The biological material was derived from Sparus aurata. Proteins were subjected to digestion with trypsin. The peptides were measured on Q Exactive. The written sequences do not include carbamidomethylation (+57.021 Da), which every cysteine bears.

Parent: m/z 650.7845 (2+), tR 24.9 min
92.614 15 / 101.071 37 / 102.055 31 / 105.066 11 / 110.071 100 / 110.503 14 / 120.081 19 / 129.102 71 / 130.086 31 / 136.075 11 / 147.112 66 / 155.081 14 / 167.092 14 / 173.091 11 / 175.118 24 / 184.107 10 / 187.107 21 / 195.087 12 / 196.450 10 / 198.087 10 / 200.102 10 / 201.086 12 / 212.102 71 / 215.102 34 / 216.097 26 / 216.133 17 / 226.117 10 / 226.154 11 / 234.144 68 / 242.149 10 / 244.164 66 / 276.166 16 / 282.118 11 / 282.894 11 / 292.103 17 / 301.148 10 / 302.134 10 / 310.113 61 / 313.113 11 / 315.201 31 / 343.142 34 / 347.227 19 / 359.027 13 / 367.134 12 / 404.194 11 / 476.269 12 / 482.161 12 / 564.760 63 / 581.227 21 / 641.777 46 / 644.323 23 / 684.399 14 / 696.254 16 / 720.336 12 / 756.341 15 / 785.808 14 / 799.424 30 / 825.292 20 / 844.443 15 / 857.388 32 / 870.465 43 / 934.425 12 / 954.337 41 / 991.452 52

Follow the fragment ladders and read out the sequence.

The precursor at m/z 650.7845 with charge 2+ has a neutral mass of 1299.554 Da.

y ions read from the C-terminal end; the starting point is water plus a proton (19.018):
y1 147.112: +128.094 = K
y2 234.144: +87.032 = S
y3 347.227: +113.083 = L/I
y4 476.269: +129.042 = E
y6 720.336: +244.067 = a gap, perhaps D + E
y8 934.425: +214.089 = a gap, perhaps D + V
y9 991.452: +57.027 = G
Last y ion to MH+: 309.11 = an unread stretch

b series, N-terminal end first, starting from the mass of a proton (1.007):
b 310.113: +309.106 = an unread stretch
b 367.134: +57.021 = G
b 482.161: +115.027 = D
b 581.227: +99.066 = V
b 696.254: +115.027 = D
b 825.292: +129.038 = E
b 954.337: +129.045 = E
Subtracting water and the last b ion from MH+: 328.21 = an unread stretch

Together the steps give [gap 309.106]GDVDEELSK, with each open stretch written as its mass. Read L as L or I.

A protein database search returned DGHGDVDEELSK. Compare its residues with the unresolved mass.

DGH weighs 309.107, for the gap of 309.106.
The whole peptide comes to 1299.558 Da, against 1299.554 measured.

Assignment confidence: 0.99
Assigned peaks:
- 102.055: imm. E
- 110.071: imm. H
- 129.102: y1-H2O
- 130.086: y1-NH3
- 147.112: y1
- 167.092: internal-GH-CO
- 195.087: internal-GH
- 216.133: y2-H2O
- 234.144: y2
- 282.118: a3
- 292.103: b3-H2O
- 310.113: b3
- 347.227: y3
- 367.134: b4
- 476.269: y4
- 482.161: b5
- 564.760: y10++
- 581.227: b6
- 641.777: precursor-H2O++
- 696.254: b7
- 720.336: y6
- 825.292: b8
- 934.425: y8
- 954.337: b9
- 991.452: y9
Probably co-isolated: VDSQADAAQVAPK [z=2] - b2 215.102, y2 244.164, b3 302.134, y3 315.201, y7 684.399, y8 799.424, y9 870.465